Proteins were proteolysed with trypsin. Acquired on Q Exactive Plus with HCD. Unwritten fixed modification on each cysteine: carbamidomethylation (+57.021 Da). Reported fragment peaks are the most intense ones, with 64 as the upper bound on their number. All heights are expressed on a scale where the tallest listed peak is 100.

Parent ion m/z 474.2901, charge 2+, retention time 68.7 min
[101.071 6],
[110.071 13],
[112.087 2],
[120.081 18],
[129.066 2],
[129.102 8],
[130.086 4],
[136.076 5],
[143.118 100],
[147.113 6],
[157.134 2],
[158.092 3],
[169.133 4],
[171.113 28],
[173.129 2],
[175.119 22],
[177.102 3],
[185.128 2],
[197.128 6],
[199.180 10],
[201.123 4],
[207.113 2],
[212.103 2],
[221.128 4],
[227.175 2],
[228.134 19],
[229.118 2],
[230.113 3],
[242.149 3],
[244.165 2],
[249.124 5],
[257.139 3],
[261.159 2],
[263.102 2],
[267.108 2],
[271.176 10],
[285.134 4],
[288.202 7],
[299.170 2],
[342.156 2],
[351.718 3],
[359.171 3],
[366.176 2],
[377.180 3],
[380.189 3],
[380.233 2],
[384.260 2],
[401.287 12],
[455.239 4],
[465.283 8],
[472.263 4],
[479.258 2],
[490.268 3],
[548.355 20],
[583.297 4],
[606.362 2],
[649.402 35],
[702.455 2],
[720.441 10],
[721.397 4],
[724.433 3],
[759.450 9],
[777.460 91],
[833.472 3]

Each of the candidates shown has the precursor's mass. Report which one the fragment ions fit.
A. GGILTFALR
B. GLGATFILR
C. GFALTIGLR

GLGATFILR (B). Matched b and y ions per candidate: 4 for A, 10 for B and 3 for C.

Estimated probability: 99%
Interpreted peaks: 175.119 (y1), 288.202 (y2), 401.287 (y3), 548.355 (y4), 649.402 (y5), 720.441 (y6), 777.460 (y7), 171.113 (b2), 228.134 (b3), 299.170 (b4), 158.092 (y1-NH3), 271.176 (y2-NH3), 384.260 (y3-NH3), 351.718 (y6-H2O++), 759.450 (y7-H2O), 380.233 (y7-H2O++), 143.118 (a2), 465.283 (parent-H2O++), 101.071 (int GA-CO), 129.066 (int GA), 199.180 (int IL-CO), 212.103 (int GAT-H2O), 221.128 (int TF-CO), 227.175 (int IL), 230.113 (int GAT), 242.149 (int LGA), 249.124 (int TF), 261.159 (int FI), 377.180 (int GATF), 112.087 (Imm-R-NH3), 120.081 (Imm-F)
Probably mixed in: HFGLQILEHVVK (3+), giving 147.113 (y1), 285.134 (b2), 342.156 (b3), 455.239 (b4), 583.297 (b5), 724.433 (y6)